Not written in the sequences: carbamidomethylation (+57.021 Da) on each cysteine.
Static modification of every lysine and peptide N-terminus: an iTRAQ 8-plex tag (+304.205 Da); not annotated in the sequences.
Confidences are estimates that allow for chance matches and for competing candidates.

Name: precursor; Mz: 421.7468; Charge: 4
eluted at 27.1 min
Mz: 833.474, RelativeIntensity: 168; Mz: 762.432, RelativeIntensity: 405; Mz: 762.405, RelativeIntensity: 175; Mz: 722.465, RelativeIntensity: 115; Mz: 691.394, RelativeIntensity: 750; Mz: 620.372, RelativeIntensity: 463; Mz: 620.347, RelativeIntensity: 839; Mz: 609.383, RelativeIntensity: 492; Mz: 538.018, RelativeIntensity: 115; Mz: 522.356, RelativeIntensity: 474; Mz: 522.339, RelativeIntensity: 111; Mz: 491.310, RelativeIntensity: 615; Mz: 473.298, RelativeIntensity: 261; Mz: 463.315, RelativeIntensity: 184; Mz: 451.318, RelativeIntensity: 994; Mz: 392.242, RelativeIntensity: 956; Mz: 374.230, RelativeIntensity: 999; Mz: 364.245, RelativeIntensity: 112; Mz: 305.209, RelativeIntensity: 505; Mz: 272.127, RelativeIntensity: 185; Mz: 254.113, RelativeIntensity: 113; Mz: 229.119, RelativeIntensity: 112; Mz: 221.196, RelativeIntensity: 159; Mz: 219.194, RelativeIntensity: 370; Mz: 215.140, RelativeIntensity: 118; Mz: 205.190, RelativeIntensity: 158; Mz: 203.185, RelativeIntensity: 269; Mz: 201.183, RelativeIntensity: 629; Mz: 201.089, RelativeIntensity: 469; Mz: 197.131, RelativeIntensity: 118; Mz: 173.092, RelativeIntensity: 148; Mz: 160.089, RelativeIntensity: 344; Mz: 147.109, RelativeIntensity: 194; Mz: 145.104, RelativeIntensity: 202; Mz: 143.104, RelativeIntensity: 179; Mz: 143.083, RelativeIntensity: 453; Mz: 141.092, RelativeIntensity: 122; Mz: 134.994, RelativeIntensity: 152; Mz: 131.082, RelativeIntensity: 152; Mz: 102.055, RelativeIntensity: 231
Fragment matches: 451.318: y1 +K; 522.356: y2 +A; 609.383: y3 +S; 722.465: y4 +L; 392.242: b1 +S; 491.310: b2 +V; 620.347: b3 +E; 691.394: b4 +A; 762.432: b5 +A; 833.474: b6 +A; 473.298: b2-H2O; 364.245: a1; 463.315: a2; 229.119: int. VE; 102.055: Imm-E
Candidate: SVEAAAELSAK
Reliability: 0.99
Also possible: none in contention
Theoretical neutral mass: 1682.9664 Da
Explained intensity: 49%
Backbone bonds with an ion: 10 of 10
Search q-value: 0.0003
Source protein: Parathymosin (Ptms, Q9D0J8)
Protein positions: 5-15
Order taken from the database: none

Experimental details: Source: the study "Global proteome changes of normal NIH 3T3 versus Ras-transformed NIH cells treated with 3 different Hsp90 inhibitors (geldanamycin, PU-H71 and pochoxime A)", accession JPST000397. Sample: Mus musculus. Sample conditions: material: cultured fibroblast cells; time: 24 h treatment; medium: DMEM with 10% fetal bovine serum; mixed in run: normal NIH-3T3 and Ras-transformed NIH-3T3 cells treated with vehicle (DMSO), geldanamycin, PU-H71 or pochoxime A. The digest was prepared with trypsin. Spectrometer: TripleTOF 5600.